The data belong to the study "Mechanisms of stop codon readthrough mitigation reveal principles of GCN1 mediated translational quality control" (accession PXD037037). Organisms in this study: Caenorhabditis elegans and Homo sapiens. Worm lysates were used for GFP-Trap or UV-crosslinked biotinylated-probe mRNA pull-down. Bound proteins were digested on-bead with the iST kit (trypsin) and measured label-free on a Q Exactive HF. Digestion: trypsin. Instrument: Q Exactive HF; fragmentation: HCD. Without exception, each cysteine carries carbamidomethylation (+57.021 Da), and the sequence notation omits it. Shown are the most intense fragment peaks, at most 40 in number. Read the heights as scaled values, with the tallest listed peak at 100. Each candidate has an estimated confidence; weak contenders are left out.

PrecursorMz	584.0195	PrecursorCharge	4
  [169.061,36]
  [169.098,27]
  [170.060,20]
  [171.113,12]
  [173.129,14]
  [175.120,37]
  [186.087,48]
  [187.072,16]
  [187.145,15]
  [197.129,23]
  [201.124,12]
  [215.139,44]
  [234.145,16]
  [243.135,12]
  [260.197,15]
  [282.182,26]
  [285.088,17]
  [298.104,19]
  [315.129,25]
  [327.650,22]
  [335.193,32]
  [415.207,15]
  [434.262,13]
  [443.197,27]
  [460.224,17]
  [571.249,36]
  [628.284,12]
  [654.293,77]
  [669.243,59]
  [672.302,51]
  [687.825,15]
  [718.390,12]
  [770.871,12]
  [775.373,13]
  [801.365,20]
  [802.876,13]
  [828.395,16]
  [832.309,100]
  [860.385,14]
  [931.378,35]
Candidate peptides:
1. GQELWDTETM[Oxidation]GHDVFHVTSK - very likely
Precursor mass error: +2.5 ppm | Intensity explained: 24% | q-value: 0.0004 | Protein match: Uncharacterized protein T09A5.5 (T09A5.5, P45965) | Position in protein: 118-137
Assignments: 186.087 is b2, 169.061 is b2-NH3, 335.193 is y3, 315.129 is b3, 298.104 is b3-NH3, 234.145 is y2, 687.825 is y12²⁺, 860.385 is y15²⁺, 434.262 is y4, 802.876 is y14²⁺, 770.871 is y14-CH4SO²⁺, 718.390 is y6